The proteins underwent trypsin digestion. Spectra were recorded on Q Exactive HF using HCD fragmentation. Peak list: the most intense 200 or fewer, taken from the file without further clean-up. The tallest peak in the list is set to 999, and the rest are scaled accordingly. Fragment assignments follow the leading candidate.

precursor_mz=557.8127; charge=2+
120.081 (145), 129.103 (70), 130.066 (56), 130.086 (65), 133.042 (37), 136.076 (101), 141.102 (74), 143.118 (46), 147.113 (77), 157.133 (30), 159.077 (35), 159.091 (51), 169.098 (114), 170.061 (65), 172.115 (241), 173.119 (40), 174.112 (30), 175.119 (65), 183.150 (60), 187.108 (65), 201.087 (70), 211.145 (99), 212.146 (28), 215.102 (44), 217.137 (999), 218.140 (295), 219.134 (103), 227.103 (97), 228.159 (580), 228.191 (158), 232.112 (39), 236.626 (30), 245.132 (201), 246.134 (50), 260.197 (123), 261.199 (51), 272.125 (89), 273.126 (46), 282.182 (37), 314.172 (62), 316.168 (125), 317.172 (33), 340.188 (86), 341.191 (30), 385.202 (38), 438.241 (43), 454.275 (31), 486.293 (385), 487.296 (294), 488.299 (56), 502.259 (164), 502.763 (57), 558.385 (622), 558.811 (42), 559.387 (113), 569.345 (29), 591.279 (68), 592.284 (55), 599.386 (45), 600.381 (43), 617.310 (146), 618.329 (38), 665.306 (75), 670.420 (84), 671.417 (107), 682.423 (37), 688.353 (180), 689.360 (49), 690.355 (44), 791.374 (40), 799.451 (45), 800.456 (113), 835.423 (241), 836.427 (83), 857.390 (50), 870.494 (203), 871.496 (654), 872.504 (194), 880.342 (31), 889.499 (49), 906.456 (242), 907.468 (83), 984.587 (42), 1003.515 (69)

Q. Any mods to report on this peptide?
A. Nope.

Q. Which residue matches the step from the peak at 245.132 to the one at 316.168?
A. Taking the difference yields 71.036, in agreement with alanine (A), residue mass 71.037.

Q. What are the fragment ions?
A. 147.113 y1 | 260.197 y2 | 486.293 y4 | 670.420 y6 | 799.451 y7 | 870.494 y8 | 245.132 b2 | 316.168 b3 | 129.103 y1-H2O | 130.086 y1-NH3 | 217.137 a2 | 272.125 int(AEA) | 282.182 int(ALP) | 314.172 int(IAE) | 340.188 int(LPE) | 218.140 a2 13C | 246.134 b2 13C | 261.199 y2 13C | 317.172 b3 13C | 341.191 int(LPE) 13C

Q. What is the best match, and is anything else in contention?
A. MIAEALPELK (confident)

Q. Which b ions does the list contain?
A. b2 and b3.

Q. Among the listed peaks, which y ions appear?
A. y1, y2, y4, y6, y7 and y8.

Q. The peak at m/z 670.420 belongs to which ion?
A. The signal at m/z 670.420 is annotated y6: the last 6 residues (ALPELK), charge 1+.